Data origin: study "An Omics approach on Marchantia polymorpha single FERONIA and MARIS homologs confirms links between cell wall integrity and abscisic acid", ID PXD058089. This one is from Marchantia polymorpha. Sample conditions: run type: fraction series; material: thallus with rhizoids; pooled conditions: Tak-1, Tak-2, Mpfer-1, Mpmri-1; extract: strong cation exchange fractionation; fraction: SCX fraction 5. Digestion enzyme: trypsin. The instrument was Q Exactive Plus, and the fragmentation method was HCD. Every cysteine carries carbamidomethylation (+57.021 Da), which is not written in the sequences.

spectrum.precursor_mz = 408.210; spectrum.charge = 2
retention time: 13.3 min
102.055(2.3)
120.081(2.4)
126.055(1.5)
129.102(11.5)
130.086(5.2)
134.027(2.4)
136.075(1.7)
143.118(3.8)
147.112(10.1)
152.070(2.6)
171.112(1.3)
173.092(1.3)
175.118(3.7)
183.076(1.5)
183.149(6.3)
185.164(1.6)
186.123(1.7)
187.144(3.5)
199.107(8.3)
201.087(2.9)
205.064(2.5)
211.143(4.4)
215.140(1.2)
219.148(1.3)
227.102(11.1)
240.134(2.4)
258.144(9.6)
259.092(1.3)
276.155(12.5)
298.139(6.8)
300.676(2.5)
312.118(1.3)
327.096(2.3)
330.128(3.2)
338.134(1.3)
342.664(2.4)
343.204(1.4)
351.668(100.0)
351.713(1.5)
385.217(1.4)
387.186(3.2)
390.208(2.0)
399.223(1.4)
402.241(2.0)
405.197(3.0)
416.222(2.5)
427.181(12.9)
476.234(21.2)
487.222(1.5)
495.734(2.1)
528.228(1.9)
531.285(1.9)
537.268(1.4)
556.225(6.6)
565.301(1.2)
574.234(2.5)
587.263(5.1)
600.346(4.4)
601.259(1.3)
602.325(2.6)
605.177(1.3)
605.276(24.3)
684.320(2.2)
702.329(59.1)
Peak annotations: 147.112 is y1 +K, 276.155 is y2 +E, 405.197 is y3 +E, 476.234 is y4 +A, 605.276 is y5 +E, 702.329 is y6 +P, 351.668 is y6++, 211.143 is b2 +IP, 129.102 is y1-H2O, 130.086 is y1-NH3, 258.144 is y2-H2O, 387.186 is y3-H2O, 587.263 is y5-H2O, 684.320 is y6-H2O, 342.664 is y6-H2O++, 183.149 is a2, 173.092 is internal EA-CO, 183.076 is internal EA-H2O, 199.107 is internal PE-CO, 201.087 is internal EA, 227.102 is internal PE, 259.092 is internal EE, 298.139 is internal PEA, 312.118 is internal EAE-H2O, 330.128 is internal EAE, 427.181 is internal PEAE, 556.225 is internal PEAEE, 102.055 is imm(E)
Best match: IPEAEEK
P(correct): 99%
Calculated mass: 814.4072 Da
Bonds covered: 6 of 6
Protein match: 20 kDa chaperonin, chloroplastic (AXG93_1040s1240, A0A176VF36)
Organism: Marchantia polymorpha
Residues the ladder does not order: none